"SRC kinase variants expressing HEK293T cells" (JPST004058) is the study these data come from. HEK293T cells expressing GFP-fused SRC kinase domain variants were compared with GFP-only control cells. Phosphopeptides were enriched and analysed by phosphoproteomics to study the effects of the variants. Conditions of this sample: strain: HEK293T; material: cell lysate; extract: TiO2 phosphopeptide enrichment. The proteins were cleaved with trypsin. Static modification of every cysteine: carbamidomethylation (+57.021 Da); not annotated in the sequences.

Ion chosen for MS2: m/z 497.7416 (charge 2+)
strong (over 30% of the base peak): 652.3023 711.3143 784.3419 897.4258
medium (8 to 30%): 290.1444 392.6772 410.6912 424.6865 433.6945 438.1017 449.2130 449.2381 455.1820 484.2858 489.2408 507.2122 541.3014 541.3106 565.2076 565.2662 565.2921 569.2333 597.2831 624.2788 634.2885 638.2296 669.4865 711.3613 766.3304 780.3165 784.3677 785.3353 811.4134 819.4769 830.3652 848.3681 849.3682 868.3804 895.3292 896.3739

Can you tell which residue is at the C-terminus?
Lysine, K.

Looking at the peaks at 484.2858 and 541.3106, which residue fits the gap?
Between the peaks lies a gap of 57.0248, matching glycine (G), for which the residue mass is 57.0215.

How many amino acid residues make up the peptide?
The peptide has 8 residues.

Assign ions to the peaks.
392.6772: y6++ | 424.6865: b7++ | 449.2130: y7++ | 484.2858: y4+ | 541.3106: y5+ | 624.2788: b5+ | 711.3143: b6+ | 766.3304: y6-H2O+ | 784.3419: y6+ | 830.3652: b7-H2O+ | 848.3681: b7+ | 897.4258: y7+

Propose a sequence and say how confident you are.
{"PLY(ph)GISHK": "99%"}

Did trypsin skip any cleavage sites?
Missed sites: 0.

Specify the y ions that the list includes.
y4, y5, y6 and y7.

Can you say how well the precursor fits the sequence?
Calc. m/z 497.7415, error +0.2 ppm.

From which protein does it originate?
BEN domain-containing protein 3 (BEND3, Q5T5X7), residues 130 to 137.